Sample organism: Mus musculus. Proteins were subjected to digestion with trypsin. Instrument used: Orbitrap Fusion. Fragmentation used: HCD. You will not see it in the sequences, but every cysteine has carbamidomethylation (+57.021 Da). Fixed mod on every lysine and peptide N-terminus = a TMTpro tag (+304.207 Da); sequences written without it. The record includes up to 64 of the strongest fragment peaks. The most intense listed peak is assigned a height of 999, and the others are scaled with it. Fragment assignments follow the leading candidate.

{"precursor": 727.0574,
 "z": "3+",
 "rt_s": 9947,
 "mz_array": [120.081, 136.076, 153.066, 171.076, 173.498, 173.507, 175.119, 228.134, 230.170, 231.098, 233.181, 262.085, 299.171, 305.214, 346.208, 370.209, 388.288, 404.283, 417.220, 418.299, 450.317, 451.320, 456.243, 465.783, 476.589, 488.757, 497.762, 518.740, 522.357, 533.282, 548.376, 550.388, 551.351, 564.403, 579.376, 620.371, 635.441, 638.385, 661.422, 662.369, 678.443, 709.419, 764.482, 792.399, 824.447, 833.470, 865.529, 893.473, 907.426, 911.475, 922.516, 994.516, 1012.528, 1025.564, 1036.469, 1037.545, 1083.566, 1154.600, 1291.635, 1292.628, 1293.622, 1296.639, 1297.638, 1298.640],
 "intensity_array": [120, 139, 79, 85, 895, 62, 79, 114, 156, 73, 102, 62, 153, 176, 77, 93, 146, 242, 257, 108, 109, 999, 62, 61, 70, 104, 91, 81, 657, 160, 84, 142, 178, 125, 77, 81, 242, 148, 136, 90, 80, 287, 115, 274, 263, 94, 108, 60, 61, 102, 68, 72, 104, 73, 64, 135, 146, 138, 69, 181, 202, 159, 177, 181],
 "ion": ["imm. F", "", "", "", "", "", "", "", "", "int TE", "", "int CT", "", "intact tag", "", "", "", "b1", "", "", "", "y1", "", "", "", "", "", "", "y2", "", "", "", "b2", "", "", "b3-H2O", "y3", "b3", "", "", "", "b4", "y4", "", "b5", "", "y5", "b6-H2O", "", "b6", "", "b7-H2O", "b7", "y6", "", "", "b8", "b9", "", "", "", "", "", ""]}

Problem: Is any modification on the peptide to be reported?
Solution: Yes, the peptide is modified: deamidation on N5.

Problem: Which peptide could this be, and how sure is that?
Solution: VFSAN(+0.98)STAACTELAK [high]

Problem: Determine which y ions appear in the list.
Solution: y1, y2, y3, y4, y5 and y6.

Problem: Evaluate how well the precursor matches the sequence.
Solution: The calculated m/z equals 727.0569; accordingly, the error equals +0.7 ppm.

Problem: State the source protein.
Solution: Phosphoribosyl pyrophosphate synthase-associated protein 1 (Prpsap1, Q9D0M1), residues 10 to 24.